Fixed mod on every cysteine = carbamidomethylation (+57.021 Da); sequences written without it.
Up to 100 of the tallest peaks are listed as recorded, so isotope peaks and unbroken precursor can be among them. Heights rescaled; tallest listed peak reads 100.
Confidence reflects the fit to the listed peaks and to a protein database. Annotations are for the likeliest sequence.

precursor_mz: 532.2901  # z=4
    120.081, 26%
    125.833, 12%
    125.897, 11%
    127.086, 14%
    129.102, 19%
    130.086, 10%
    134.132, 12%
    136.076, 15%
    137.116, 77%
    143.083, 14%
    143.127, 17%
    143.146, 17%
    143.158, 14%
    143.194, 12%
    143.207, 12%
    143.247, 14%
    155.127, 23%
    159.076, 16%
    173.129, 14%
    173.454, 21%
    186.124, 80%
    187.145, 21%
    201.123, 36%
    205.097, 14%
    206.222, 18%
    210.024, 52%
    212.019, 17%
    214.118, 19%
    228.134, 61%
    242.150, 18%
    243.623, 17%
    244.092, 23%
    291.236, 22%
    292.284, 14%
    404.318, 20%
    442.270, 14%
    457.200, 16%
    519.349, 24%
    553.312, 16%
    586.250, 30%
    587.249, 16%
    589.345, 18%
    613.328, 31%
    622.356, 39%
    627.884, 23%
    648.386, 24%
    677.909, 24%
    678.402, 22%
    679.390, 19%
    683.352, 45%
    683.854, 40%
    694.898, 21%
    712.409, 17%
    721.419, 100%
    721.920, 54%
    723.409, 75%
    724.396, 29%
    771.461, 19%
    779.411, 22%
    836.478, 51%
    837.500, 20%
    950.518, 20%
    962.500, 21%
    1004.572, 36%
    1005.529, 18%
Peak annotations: 137.116 [y1-H2O] | 155.127 [y1] | 186.124 [a2] | 214.118 [b2] | 291.236 [y2] | 404.318 [y3] | 457.200 [b4] | 519.349 [y4] | 586.250 [b5] | 587.249 [b5 13C] | 648.386 [y5] | 677.909 [y11 2+] | 683.352 [b12 2+] | 683.854 [b12 2+ 13C] | 712.409 [y12-H2O 2+] | 721.419 [y12 2+] | 721.920 [y12 2+ 13C] | 1004.572 [y8]
Candidate peptides:
* NVENEVSTLK[Label:13C(6)15N(2)]DQLEDLK[Label:13C(6)15N(2)]K[Label:13C(6)15N(2)] | confident, 99%
Error: -0.7 ppm; Intensity explained: 39%; Backbone bonds with an ion: 12 of 17; Protein's organism: Homo sapiens; Residues whose order the peaks leave open: N1-V2, E3-N4, T8-K10, D11-Q12

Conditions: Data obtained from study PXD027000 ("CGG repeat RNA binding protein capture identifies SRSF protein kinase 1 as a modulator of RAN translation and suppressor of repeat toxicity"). The sample was obtained from Homo sapiens. Experimental condition: strain: HEK293T; material: cells; extract: FLAG pull-down of PP7-tagged RNA. The digestion used trypsin. The measurements used Orbitrap Fusion as the mass spectrometer and HCD for fragmentation.